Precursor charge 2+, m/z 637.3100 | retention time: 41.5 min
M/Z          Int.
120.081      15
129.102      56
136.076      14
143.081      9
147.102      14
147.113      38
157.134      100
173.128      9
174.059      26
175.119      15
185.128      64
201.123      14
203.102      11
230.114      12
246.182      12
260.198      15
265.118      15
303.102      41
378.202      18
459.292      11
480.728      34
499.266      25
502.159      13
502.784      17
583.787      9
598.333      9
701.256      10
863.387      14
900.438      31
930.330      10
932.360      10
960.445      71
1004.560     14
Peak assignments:
y1 +K	147.113
y2 +L	260.198
y4 +AQ	459.292
y7 +DC(cam)E	863.387
y8 +P	960.445
y8++	480.728
b2 +AL	185.128
y1-H2O	129.102
a2	157.134
int. EPDC(cam)	502.159
int. PDC(cam)EAQ	701.256
Suggested sequence: ALEPDC(cam)EAQLK
Chance of being right: 99%
Other candidates: -
Mods: carbamidomethylation on C6; Theoretical neutral mass: 1272.6020 Da; Precursor mass error: +2.7 ppm; Intensity explained: 55%; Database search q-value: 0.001; Measured neutral mass: 1272.605 Da

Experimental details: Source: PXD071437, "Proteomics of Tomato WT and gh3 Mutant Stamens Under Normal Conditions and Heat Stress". Sample organism: Solanum lycopersicum. Digested with trypsin. Acquisition instrument: Q Exactive.